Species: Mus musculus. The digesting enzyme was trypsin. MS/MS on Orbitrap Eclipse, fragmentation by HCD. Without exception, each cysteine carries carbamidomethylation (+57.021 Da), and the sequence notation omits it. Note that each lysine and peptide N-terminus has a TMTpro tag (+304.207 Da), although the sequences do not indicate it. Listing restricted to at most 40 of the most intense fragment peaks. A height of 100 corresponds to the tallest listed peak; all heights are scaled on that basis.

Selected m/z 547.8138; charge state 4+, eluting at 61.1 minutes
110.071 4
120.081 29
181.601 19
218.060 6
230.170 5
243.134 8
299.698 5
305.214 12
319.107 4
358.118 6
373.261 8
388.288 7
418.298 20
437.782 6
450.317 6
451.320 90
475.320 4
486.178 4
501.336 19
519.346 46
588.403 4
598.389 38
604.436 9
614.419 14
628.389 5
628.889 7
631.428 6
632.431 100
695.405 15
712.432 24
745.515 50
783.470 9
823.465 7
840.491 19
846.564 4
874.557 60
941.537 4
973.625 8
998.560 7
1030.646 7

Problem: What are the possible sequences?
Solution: LTLLEVGCGTGANFK [0.99]

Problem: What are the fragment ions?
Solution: immonium F 120.08 | internal GC 218.06 | internal LE 243.13 | y2^2 299.70 | tag ion 305.21 | internal CGT 319.11 | b1 418.30 | y1 451.32 | b2-H2O 501.34 | b2 519.35 | y2 598.39 | a3 604.44 | b3-H2O 614.42 | b3 632.43 | y3-NH3 695.41 | y3 712.43 | b4 745.52 | y4 783.47 | y5-NH3 823.47 | y5 840.49 | a5 846.56 | b5 874.56 | y6 941.54 | b6 973.63 | y7 998.56 | b7 1030.65

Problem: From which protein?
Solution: Methyltransferase hypoxia inducible domain containing 1 (Methig1, Q76I26), residues 72 to 86; number of other genes with the same peptide: 3.

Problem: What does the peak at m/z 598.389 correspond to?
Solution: It is y2 at m/z 598.389: the last 2 residues (FK), charge 1+.

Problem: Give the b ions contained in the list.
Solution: b1, b2, b3, b4, b5, b6 and b7.